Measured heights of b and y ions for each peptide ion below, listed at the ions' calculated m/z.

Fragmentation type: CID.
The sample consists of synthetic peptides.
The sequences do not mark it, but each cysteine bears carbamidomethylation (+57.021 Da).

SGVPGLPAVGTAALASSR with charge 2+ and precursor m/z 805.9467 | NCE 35
{420.22, 1} [y4+]
{511.29, 13} [b6+]
{604.34, 1} [y6+]
{675.38, 2} [y7+]
{684.39, 100} [y15++]
{733.92, 2} [y16++]
{778.45, 4} [b9+]
{833.45, 6} [y9+]
{932.52, 2} [y10+]
{1100.61, 37} [y12+]
{1367.76, 2} [y15+]

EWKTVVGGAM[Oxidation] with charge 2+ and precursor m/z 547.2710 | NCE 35
{166.05, 10} [y1+]
{237.09, 9} [y2+]
{294.11, 9} [y3+]
{316.13, 4} [b2+]
{351.13, 100} [y4+]
{389.71, 2} [y8++]
{429.23, 1} [b8++]
{444.22, 3} [b3+]
{450.20, 37} [y5+]
{464.75, 1} [b9++]
{482.75, 2} [y9++]
{644.34, 6} [b5+]
{650.32, 35} [y7+]
{743.41, 15} [b6+]
{778.41, 13} [y8+]
{800.43, 2} [b7+]
{857.45, 2} [b8+]
{928.49, 8} [b9+]

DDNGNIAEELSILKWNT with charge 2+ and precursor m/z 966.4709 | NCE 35
{345.10, 4} [b3+]
{402.13, 25} [b4+]
{420.19, 21} [y3+]
{516.17, 6} [b5+]
{548.28, 88} [y4+]
{552.31, 2} [y9++]
{616.83, 2} [y10++]
{629.25, 27} [b6+]
{652.35, 3} [y11++]
{661.37, 88} [y5+]
{700.29, 12} [b7+]
{756.88, 11} [b14++]
{765.91, 3} [y13++]
{774.45, 38} [y6+]
{794.42, 12} [y14++]
{829.33, 24} [b8+]
{849.92, 22} [b15++]
{851.44, 25} [y15++]
{861.48, 83} [y7+]
{906.94, 100} [b16++]
{908.96, 16} [y16++]
{974.57, 13} [y8+]
{1071.46, 45} [b10+]
{1103.61, 35} [y9+]
{1158.49, 25} [b11+]
{1232.65, 35} [y10+]
{1271.57, 32} [b12+]
{1303.69, 70} [y11+]
{1384.66, 75} [b13+]
{1416.77, 13} [y12+]
{1512.75, 37} [b14+]
{1530.82, 5} [y13+]
{1587.84, 12} [y14+]
{1698.83, 26} [b15+]

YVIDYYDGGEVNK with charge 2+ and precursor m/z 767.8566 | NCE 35
{261.16, 6} [y2+]
{263.14, 27} [b2+]
{360.22, 7} [y3+]
{376.22, 7} [b3+]
{489.27, 5} [y4+]
{491.25, 16} [b4+]
{522.74, 4} [y9++]
{546.29, 7} [y5+]
{603.31, 32} [y6+]
{636.79, 28} [y11++]
{654.31, 26} [b5+]
{686.33, 4} [y12++]
{718.34, 52} [y7+]
{817.38, 12} [b6+]
{881.40, 100} [y8+]
{932.40, 15} [b7+]
{989.43, 3} [b8+]
{1044.46, 52} [y9+]
{1046.45, 5} [b9+]
{1159.49, 79} [y10+]
{1175.49, 10} [b10+]
{1272.57, 89} [y11+]
{1274.56, 14} [b11+]
{1371.64, 2} [y12+]
{1388.60, 5} [b12+]

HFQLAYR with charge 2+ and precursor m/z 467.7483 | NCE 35
{175.12, 4} [y1+]
{285.13, 65} [b2+]
{338.18, 5} [y2+]
{399.22, 3} [y6++]
{409.22, 10} [y3+]
{413.19, 4} [b3+]
{522.30, 23} [y4+]
{526.28, 4} [b4+]
{597.31, 5} [b5+]
{650.36, 100} [y5+]
{760.38, 4} [b6+]
{797.43, 61} [y6+]